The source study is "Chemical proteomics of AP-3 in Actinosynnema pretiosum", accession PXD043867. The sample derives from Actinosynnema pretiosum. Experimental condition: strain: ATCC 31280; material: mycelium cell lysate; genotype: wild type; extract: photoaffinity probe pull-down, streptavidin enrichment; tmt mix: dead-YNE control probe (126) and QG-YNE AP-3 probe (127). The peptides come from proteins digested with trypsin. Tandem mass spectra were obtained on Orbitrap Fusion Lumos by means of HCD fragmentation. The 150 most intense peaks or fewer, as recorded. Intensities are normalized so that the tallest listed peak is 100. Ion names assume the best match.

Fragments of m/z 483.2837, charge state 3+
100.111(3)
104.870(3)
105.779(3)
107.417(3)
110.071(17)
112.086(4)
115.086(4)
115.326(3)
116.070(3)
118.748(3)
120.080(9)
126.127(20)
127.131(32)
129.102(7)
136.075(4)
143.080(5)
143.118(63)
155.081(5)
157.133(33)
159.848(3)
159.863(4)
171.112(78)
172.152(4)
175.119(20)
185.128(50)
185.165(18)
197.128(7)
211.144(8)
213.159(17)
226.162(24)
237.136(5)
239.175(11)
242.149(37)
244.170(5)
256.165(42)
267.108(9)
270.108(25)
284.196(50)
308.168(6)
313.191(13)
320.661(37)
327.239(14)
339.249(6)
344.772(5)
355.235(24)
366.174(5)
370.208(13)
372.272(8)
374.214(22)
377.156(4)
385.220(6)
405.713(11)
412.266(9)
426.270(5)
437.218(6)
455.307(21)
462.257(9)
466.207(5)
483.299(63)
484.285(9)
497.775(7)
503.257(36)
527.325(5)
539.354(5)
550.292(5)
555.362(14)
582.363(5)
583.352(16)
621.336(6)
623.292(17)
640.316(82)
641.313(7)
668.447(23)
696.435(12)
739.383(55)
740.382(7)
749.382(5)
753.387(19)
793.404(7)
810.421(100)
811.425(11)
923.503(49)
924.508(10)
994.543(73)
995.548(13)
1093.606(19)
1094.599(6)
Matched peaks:
y1 +R	175.119
y3 +QA	374.214
y4 +E	503.257
y5 +H	640.316
y5²⁺	320.661
y6 +V	739.383
y7 +A	810.421
y7²⁺	405.713
y8 +L	923.503
y8²⁺	462.257
y9 +A	994.543
y9²⁺	497.775
y10 +V	1093.606
b2 +VA	171.112
b3 +A	242.149
b4 +L	355.235
y5-NH3	623.292
a2	143.118
a4	327.239
internal AA-CO	115.086
internal AA	143.080
internal AL-CO	157.133
internal AL	185.128
internal LV-CO	185.165
internal LV	213.159
internal VH	237.136
internal AAL	256.165
internal HE	267.108
internal ALV	284.196
internal VHE	366.174
internal HEQA	466.207
imm. H	110.071
imm. R-NH3	112.086
y6 iso1	740.382
y7 iso1	811.425
y8 iso1	924.508
y9 iso1	995.548
ID: VAALVALAVHEQAR
Chance of being right: 99%
PTMs: none | Monoisotopic mass: 1446.8307 Da | Error: -1.0 ppm | Matched intensity: 68% | Bond coverage: 11 of 13 | Protein: Uncharacterized protein (KCV87_11875, A0AA45LB84) | Residues: 67-80 | Precursor neutral mass: 1446.829 Da | Order taken from the database: V1-A2, Q12-A13